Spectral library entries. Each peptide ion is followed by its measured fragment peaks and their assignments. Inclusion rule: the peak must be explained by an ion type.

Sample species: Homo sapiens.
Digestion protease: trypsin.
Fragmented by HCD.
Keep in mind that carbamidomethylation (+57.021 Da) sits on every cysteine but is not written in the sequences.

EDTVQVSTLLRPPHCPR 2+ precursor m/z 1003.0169
110.071: 3 "imm(H)"
112.087: 3 "imm(R-NH3)"
175.119: 6 "y1"
227.066: 3 "b2-H2O"
228.134: 4 "internal-VQ"
245.076: 5 "b2"
255.144: 4 "y2-NH3"
272.171: 12 "y2"
328.113: 10 "b3-H2O"
329.182: 3 "internal-TVQ"
346.124: 10 "b3"
415.173: 3 "y3-NH3"
427.181: 10 "b4-H2O"
432.200: 5 "y3"
445.193: 5 "b4"
492.203: 3 "internal-PPHC"
555.244: 3 "b5-H2O"
573.245: 5 "b5"
573.327: 2 "y9++"
623.842: 3 "y10++"
654.305: 3 "b6-H2O"
666.315: 3 "y5"
667.365: 3 "y11++"
672.318: 4 "b6"
746.338: 11 "y6-NH3"
763.364: 57 "y6"
772.415: 2 "y13-NH3++"
780.921: 4 "y13++"
830.460: 3 "y14++"
872.464: 5 "y15-NH3++"
880.981: 100 "y15++"
902.437: 8 "y7-NH3"
938.491: 12 "y16++"
973.494: 6 "b9"
994.013: 59 "prec-H2O++"
1015.523: 6 "y8-NH3"
1128.600: 5 "y9-NH3"
1229.655: 4 "y10-NH3"
1242.667: 24 "b11"
1316.689: 14 "y11-NH3"
1333.719: 3 "y11"
1415.744: 7 "y12-NH3"
1543.816: 4 "y13-NH3"
1573.819: 3 "b14"
1733.855: 2 "b15"
Estimated confidence: high

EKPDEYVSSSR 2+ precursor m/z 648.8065
213.087: 18 "internal-PD"
240.134: 48 "b2-H2O"
342.129: 13 "internal-PDE"
436.215: 27 "y4"
520.238: 15 "y9++"
535.284: 21 "y5"
698.349: 28 "y6"
827.390: 33 "y7"
942.417: 15 "y8"
1039.472: 100 "y9"
Estimated confidence: high

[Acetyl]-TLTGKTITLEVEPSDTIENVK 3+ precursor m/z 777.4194
185.093: 3 "internal-PS"
187.145: 17 "internal-LT-CO"
201.124: 3 "internal-EV-CO"
211.108: 3 "internal-EV-H2O"
215.140: 18 "internal-LT"
229.118: 4 "internal-EV"
243.134: 5 "internal-LE"
246.181: 3 "y2"
344.183: 3 "internal-TLE"
360.224: 4 "y3"
401.168: 3 "internal-PSDT"
429.756: 3 "b8++"
477.285: 9 "b9-H2O++"
489.268: 11 "y4"
492.754: 3 "y9-H2O++"
501.760: 50 "y9++"
525.309: 5 "b5-H2O"
543.314: 8 "b5"
602.353: 4 "y5"
626.358: 4 "b6-H2O"
644.367: 3 "b6"
703.401: 8 "y6"
739.440: 10 "b7-H2O"
818.430: 12 "y7"
840.489: 15 "b8-H2O"
858.485: 4 "b8"
905.475: 14 "y8"
953.577: 8 "b9-H2O"
984.509: 3 "y9-H2O"
985.490: 4 "y9-NH3"
1002.515: 100 "y9"
1082.618: 12 "b10-H2O"
1083.607: 3 "b10-NH3"
1100.622: 9 "b10"
1113.533: 8 "y10-H2O"
1131.554: 12 "y10"
1230.643: 4 "y11"
Estimated confidence: fairly high
Also possible: TLTGK[Acetyl]TITLEVEPSDTIENVK [very low]